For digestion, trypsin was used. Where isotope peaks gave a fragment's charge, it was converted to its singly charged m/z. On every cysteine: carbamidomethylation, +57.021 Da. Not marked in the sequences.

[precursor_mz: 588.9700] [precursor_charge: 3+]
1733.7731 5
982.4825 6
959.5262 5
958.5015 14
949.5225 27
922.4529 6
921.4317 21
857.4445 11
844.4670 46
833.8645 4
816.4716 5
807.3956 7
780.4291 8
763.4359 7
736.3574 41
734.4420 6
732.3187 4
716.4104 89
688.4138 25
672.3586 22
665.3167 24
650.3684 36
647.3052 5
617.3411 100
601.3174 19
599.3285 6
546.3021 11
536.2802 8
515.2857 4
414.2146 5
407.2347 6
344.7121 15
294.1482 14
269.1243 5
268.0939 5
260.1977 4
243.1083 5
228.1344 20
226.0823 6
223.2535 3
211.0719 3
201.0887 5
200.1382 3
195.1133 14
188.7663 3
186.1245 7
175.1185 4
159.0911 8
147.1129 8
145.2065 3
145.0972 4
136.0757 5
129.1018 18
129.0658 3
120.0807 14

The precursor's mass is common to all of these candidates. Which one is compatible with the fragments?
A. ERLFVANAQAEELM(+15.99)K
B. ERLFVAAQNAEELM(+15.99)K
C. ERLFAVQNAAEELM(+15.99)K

Choice C (ERLFAVQNAAEELM(+15.99)K). Matched b and y ions per candidate: 9 for A, 9 for B and 14 for C.

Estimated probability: 99%
Identified fragments:
120.0807	F immonium
129.1018	y1-H2O
147.1129	y1
200.1382	VQ-CO internal
201.0887	AE internal
228.1344	VQ internal
243.1083	QN internal
269.1243	b2-NH3
294.1482	y2
407.2347	y3
515.2857	b9 2+
536.2802	y4
546.3021	b4
599.3285	b5-H2O
601.3174	y5-CH4SO
617.3411	b5
647.3052	y5-H2O
665.3167	y5
672.3586	y6-CH4SO
688.4138	a6
716.4104	b6
736.3574	y6
807.3956	y7
816.4716	a7
844.4670	b7
921.4317	y8
958.5015	b8